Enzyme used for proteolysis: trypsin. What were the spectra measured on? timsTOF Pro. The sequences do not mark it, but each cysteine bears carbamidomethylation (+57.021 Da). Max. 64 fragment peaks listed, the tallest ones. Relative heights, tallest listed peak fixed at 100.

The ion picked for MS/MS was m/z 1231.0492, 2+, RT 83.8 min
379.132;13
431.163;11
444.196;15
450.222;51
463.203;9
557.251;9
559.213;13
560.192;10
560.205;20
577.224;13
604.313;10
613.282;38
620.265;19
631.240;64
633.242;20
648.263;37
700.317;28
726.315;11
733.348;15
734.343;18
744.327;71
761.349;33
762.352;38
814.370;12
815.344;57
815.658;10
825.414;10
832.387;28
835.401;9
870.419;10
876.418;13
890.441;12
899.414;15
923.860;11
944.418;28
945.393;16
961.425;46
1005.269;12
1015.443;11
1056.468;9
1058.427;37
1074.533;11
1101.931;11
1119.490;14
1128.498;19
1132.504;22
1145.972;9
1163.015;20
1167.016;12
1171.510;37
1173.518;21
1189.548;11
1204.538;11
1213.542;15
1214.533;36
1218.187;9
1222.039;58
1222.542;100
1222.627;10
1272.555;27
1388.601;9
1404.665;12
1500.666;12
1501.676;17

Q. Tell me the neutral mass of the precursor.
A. That works out to 2460.084 Da: (m/z − 1.00728) × 2.

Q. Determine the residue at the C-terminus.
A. Residue: threonine (T).

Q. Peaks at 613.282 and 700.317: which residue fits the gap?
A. The step is 87.035; serine (S) has residue mass 87.032 and matches it.

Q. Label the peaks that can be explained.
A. y4 = 450.222, y5 +Y = 613.282, y6 +S = 700.317, y7 +D = 815.344, y9 +NE = 1058.427, y10 +L = 1171.510, y11 +T = 1272.555, y13 +LD = 1500.666, y21++ = 1167.016, b5 = 577.224, b6 +A = 648.263, b7 +I = 761.349, b8 +A = 832.387, b9 +E = 961.425, b11 +LD = 1189.548, b4-H2O = 444.196, b5-H2O = 559.213, b5-NH3 = 560.205, b6-NH3 = 631.240, b7-NH3 = 744.327, b8-H2O = 814.370, b20-NH3++ = 1119.490, b21-NH3++ = 1163.015, a6 = 620.265, a7 = 733.348, p-H2O++ = 1222.039, p-NH3++ = 1222.542, y13 iso1 = 1501.676

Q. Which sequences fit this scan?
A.
* QAFDDAIAELDTLNEDSYKDST	near certain, 99%

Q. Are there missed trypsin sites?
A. 1; cleavage was missed after K19.

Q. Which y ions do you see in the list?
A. y4, y5, y6, y7, y9, y10, y11, y13 and y21.

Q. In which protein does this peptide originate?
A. 14-3-3 domain-containing protein (EDS130_LOCUS38419, A0A814GNM2, Adineta ricciae), residues 195 to 216 (not unique: other genes encoding it, 3).

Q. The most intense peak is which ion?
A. The ion at m/z 1222.542 is p-NH3++, corresponding to the whole peptide after loss of ammonia.